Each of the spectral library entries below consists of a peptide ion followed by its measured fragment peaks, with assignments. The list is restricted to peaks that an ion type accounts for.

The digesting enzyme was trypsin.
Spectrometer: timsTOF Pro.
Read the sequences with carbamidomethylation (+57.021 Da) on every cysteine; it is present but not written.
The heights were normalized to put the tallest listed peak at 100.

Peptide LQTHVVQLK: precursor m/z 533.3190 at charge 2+
362.223 14 y6++
371.224 23 y3-NH3
388.250 33 y3
412.750 26 y7++
462.235 16 b4-H2O
468.264 100 y8-NH3++
480.252 47 b4
487.318 62 y4
551.321 45 a5
579.318 57 b5
586.385 38 y5
678.388 100 b6
723.443 49 y6
806.444 26 b7
824.490 43 y7
Certainty: 99%

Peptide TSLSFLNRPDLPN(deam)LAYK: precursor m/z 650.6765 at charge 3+
310.175 43 y2
494.290 35 y4
609.316 32 y5
706.368 52 y6
781.419 71 y13++
819.449 34 y7
824.933 66 y14++
825.428 100 y14++ iso1
881.469 79 y15++
924.985 17 y16++
Certainty: 98%